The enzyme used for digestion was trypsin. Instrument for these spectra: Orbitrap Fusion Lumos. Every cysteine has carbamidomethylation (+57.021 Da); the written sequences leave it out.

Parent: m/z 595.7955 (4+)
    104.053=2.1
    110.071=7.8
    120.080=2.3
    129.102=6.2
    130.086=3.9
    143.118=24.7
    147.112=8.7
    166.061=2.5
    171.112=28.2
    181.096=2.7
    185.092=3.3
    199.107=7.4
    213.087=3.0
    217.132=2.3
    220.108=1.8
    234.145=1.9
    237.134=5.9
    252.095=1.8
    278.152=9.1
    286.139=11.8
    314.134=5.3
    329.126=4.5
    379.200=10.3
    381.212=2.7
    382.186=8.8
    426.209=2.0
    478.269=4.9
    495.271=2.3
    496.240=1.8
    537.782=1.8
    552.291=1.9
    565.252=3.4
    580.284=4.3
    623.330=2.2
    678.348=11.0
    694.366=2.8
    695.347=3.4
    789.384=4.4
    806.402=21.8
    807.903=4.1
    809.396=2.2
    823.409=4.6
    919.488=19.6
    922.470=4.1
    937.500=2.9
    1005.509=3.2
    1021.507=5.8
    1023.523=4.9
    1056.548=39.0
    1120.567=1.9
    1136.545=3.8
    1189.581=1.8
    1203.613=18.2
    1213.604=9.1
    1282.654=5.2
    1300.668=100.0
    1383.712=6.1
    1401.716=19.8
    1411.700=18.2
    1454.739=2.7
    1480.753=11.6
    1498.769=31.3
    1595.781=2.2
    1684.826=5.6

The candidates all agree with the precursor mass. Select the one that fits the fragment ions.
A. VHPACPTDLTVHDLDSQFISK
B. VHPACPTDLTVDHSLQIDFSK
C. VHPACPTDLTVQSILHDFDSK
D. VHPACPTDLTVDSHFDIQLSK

B: VHPACPTDLTVDHSLQIDFSK.

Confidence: 99%
Peak identities:
imm. H 110.071
imm. F 120.080
y_1-H2O 129.102
y_1-NH3 130.086
y_1 147.112
y_2 234.145
b_2 237.134
internal PTD 314.134
internal PAC 329.126
y_3 381.212
b_7 2+ 382.186
y_4 496.240
y_9 2+ 537.782
b_5 565.252
y_12 2+ 695.347
y_14 2+ 809.396
y_8-H2O 919.488
y_8 937.500
y_9-H2O 1056.548
y_10 1189.581